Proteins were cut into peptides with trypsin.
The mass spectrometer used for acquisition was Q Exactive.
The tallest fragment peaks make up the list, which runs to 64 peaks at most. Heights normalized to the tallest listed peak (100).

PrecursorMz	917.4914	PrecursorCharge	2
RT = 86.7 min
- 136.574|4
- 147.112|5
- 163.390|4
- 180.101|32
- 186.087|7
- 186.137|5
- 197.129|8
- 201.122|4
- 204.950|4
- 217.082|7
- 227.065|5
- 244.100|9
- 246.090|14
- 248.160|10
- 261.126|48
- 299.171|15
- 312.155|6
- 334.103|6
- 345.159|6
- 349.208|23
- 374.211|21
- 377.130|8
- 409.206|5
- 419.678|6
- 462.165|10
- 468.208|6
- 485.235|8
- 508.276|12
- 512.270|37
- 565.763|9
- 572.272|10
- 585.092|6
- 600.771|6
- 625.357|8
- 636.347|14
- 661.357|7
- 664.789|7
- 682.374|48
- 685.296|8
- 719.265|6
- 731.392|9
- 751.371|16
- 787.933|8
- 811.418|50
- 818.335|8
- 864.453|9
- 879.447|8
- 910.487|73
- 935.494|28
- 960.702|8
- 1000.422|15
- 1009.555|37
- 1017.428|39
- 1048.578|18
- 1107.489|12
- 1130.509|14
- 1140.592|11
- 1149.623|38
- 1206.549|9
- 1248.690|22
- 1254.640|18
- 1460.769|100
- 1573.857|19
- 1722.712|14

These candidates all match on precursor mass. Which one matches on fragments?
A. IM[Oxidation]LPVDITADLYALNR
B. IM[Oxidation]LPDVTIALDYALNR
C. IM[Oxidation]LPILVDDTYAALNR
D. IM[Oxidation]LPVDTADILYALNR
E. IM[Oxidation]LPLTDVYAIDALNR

IM[Oxidation]LPDVTIALDYALNR, candidate B. Number of matched b and y ions: 9 for A, 11 for B, 5 for C, 8 for D and 6 for E.

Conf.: 0.99
Fragment annotation: y5 (636.347), y6 (751.371), y7 (864.453), y8 (935.494), y9 (1048.578), y10 (1149.623), y11 (1248.690), y13 (1460.769), y14 (1573.857), b2 (261.126), b3 (374.211), b2-CH4SO (197.129), internal ALN (299.171), internal PDV (312.155)